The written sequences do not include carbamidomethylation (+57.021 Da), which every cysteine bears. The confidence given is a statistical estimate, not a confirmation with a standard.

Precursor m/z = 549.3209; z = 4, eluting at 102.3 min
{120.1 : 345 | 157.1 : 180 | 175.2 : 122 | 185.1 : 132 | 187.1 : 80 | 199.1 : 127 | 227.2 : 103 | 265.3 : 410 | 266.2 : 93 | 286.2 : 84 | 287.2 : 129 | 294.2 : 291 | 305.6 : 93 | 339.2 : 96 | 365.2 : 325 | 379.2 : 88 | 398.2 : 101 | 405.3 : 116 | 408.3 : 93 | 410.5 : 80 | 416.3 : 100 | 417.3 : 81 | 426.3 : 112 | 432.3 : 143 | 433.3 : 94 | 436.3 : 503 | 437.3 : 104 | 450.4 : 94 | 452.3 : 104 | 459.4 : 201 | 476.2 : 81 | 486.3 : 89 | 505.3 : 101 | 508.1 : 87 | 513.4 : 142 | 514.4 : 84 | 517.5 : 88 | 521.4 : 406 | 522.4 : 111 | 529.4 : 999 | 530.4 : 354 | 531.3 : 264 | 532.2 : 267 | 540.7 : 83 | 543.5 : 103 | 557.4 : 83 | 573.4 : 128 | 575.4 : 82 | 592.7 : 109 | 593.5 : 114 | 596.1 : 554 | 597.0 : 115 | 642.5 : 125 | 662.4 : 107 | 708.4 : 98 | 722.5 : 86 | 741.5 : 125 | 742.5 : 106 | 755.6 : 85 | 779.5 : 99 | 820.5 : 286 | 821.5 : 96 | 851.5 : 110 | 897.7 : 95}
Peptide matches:
#1 ALPGSSSPPPLPPVAALLPGSLR (0.99)
Modified residues: none; Formula: C101H168N26O28; Theoretical neutral mass: 2193.2521 Da; Precursor mass error: +1.1 ppm; Explained intensity: 35%; Bonds covered: 11 of 22; From protein: Uncharacterized protein (TGME49_234270, S8GEH3); Protein's organism: Toxoplasma gondii; Observed mass: 2193.254 Da; Stretches of unproven order: A1-L2, P3-G4, S7-L11, P12-V14, G20-L22
Peak assignments:
mz,ion
175.2,y1
432.3,y4
529.4,y5
265.3,y5++
642.5,y6
755.6,y7
897.7,y9
596.1,y12++
185.1,b2
339.2,b4
426.3,b5
513.4,b6
408.3,b5-H2O
157.1,a2 or y1-H2O
530.4,y5 M+1

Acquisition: This one is from Toxoplasma gondii. Proteolysis: trypsin. MS used: Orbitrap Eclipse. Fragment m/z values are accurate only to about 0.5.